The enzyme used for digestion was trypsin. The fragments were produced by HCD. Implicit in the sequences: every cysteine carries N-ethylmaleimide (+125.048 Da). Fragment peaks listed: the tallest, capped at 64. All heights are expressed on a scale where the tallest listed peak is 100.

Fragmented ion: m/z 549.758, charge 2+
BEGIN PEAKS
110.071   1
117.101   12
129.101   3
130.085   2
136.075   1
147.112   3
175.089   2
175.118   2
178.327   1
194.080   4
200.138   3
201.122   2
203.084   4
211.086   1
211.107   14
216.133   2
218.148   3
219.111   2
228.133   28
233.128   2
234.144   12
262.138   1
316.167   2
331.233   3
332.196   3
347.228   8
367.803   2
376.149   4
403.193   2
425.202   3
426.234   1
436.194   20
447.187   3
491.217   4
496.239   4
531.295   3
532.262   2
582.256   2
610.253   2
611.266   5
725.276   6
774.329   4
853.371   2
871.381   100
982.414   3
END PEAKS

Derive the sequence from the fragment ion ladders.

The uncharged mass of the precursor at m/z 549.758 (2+) is 1097.501 Da.

y ions in order from the C-terminus, measured from water plus a proton (19.018):
y1 147.112: +128.094 = K
y2 262.138: +115.026 = D
y3 425.202: +163.064 = Y
y4 496.239: +71.037 = A
y5 611.266: +115.027 = D
y6 774.329: +163.063 = Y
y7 871.381: +97.052 = P
From the final y ion to the full peptide (MH+): 227.13 = a gap consistent with A + R, or L/I + N, or Q + V

From these steps alone: <gap 227.13>PYDAYDK.

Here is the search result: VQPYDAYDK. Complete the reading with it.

VQ weighs 227.127, for the gap of 227.13.
Peptide mass: 1097.503 Da (calculated).

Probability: 99%
Fragment annotation:
871.381,y7+
228.133,b2+
436.194,y7++
211.107,b2-NH3+
725.276,PYDAYD internal
611.266,y5+
496.239,y4+
774.329,y6+
376.149,PYD internal
491.217,y8-H2O++
147.112,y1+
447.187,PYDA internal
129.101,y1-H2O+
425.202,y3+
200.138,a2+
982.414,y8-NH3+
853.371,y7-H2O+
610.253,PYDAY internal
130.085,y1-NH3+
136.075,Y immonium
262.138,y2+